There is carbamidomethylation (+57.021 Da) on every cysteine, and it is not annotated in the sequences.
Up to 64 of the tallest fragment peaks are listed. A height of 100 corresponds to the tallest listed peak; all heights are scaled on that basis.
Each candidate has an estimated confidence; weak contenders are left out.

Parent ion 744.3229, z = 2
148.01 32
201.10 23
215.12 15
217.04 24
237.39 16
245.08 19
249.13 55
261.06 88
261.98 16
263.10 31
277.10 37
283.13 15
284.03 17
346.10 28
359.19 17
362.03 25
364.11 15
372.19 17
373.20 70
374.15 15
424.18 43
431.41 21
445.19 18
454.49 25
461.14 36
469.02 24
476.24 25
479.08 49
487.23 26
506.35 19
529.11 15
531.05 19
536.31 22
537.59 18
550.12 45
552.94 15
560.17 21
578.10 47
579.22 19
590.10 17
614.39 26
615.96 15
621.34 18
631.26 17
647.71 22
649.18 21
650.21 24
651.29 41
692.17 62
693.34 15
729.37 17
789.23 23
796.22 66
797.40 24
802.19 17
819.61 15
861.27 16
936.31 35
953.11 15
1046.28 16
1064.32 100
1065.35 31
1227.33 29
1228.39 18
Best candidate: SEM(ox)DVNPFQYLE
Est. probability: 99%
Modifications: oxidation on M3
Monoisotopic mass: 1486.6286 Da
Error: +1.8 ppm
Bond coverage: 10 of 11
Order not fixed by the main ion series: S1-E2
Ion assignments:
- 148.01: y1
- 217.04: b2
- 261.06: y2
- 346.10: b3-H2O
- 364.11: b3
- 424.18: y3
- 461.14: b4-H2O
- 479.08: b4
- 550.12: a5
- 560.17: b5-H2O
- 578.10: b5
- 579.22: b5 isotope
- 692.17: b6
- 693.34: b6 isotope
- 789.23: b7
- 796.22: y6
- 797.40: y6 isotope
- 936.31: b8
- 1046.28: b9-H2O
- 1064.32: b9
- 1065.35: b9 isotope
- 1227.33: b10
- 1228.39: b10 isotope

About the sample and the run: The sample was obtained from Filifactor alocis. Sample conditions: material: cells; medium: fastidious anaerobe agar; time: 3 days; extract: tryptic digest (PreOmics iST). Protease for the digest: trypsin. Fragmentation was carried out by HCD, with Orbitrap Fusion as the instrument. Fragments were measured at unit resolution, so match them within 0.5 m/z.